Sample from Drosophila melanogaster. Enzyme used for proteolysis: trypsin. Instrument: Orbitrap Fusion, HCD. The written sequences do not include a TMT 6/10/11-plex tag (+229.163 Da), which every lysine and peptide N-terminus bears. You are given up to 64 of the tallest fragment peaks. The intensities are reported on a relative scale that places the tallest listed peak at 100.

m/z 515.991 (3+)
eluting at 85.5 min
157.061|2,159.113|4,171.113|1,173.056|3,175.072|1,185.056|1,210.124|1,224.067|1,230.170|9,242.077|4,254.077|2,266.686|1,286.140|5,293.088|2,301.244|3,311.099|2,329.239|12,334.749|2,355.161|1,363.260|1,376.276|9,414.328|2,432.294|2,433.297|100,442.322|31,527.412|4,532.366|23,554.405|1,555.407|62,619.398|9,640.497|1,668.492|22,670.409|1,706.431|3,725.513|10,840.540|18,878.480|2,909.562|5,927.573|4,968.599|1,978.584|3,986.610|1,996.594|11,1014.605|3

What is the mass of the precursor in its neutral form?
1544.951 Da, the result of (m/z minus 1.00728) times 3.

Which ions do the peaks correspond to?
  376.276 y(1) +K
  433.297 y(2) +G
  532.366 y(3) +V
  266.686 y(3) 2+
  619.398 y(4) +S
  706.431 y(5) +S
  878.480 y(7) +GD
  329.239 b(1) +V
  442.322 b(2) +I
  555.407 b(3) +I
  668.492 b(4) +L
  725.513 b(5) +G
  840.540 b(6) +D
  927.573 b(7) +S
  1014.605 b(8) +S
  909.562 b(7)-H2O
  996.594 b(8)-H2O
  301.244 a(1)
  414.328 a(2)
  527.412 a(3)
  640.497 a(4)
  986.610 a(8)
  157.061 int(SS-H2O)
  171.113 int(LG)
  173.056 int(GD)
  175.072 int(SS)
  286.140 int(LGD)
  230.170 cleaved tag

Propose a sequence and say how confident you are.
VIILGDSSVGK
Reliability: 0.99
Other contenders: none